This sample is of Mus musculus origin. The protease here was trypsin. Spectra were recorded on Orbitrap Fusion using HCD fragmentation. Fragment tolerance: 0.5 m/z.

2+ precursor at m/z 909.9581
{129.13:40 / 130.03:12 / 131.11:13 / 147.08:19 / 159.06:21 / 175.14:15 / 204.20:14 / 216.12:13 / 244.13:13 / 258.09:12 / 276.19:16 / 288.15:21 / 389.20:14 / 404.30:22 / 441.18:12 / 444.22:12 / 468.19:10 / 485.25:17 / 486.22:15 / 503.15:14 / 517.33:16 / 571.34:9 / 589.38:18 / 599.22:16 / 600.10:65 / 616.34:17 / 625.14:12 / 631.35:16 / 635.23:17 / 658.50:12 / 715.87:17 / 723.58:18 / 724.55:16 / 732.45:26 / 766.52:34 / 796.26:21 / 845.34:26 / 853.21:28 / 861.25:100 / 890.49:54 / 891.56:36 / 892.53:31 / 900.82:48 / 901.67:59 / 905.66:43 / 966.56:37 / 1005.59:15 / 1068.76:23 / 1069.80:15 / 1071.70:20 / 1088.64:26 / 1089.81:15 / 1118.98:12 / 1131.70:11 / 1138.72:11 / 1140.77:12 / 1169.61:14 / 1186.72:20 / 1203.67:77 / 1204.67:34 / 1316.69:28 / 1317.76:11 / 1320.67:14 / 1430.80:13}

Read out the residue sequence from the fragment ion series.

Precursor (2+) at m/z 909.9581: neutral mass 1817.902 Da.

y-ion ladder, read starting at the C-terminus, from H2O plus a proton (19.018):
y1 147.08: +128.06 = K/Q
y2 276.19: +129.11 = E
y3 404.30: +128.11 = K/Q
y4 517.33: +113.03 = L/I
y5 631.35: +114.02 = N
y6 732.45: +101.10 = T
y ion 1088.64: +356.19 = a gap, not read here
y ion 1203.67: +115.03 = D
y ion 1316.69: +113.02 = L/I
y ion 1430.80: +114.11 = N
Interval from the last y ion to the full peptide (MH+): 388.11 = a gap, not read here

b ladder, starting at 1.007 for a proton, read from the N-terminus:
b2 159.06: +158.05 = a gap consistent with A + S, or G + T
b3 288.15: +129.09 = E
b4 389.20: +101.05 = T
b5 503.15: +113.95 = N
b6 616.34: +113.19 = L/I

These steps get as far as [158.05]ETNLD[356.19]TNL(K/Q)E(K/Q), leaving the gaps open. Each L may be isoleucine.

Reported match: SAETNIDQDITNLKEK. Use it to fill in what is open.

SA weighs 158.069, for the gap of 158.05.
QDI weighs 356.170, for the gap of 356.19.
Peptide mass: 1817.901 Da (calculated).

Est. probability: 99%
Fragment matches: y1-H2O = 129.13; a2 = 131.11; y1 = 147.08; b2 = 159.06; y2-H2O = 258.09; y2 = 276.19; b3 = 288.15; b4 = 389.20; y3 = 404.30; b5-H2O = 485.25; b5 = 503.15; y4 = 517.33; b6-NH3 = 599.22; b6 = 616.34; y5 = 631.35; y12++ = 715.87; y6 = 732.45; y13++ = 766.52; parent-H2O++ = 900.82; y9 = 1088.64; y9 13C = 1089.81; y10 = 1203.67; y10 13C = 1204.67; y11 = 1316.69; y11 13C = 1317.76; y12 = 1430.80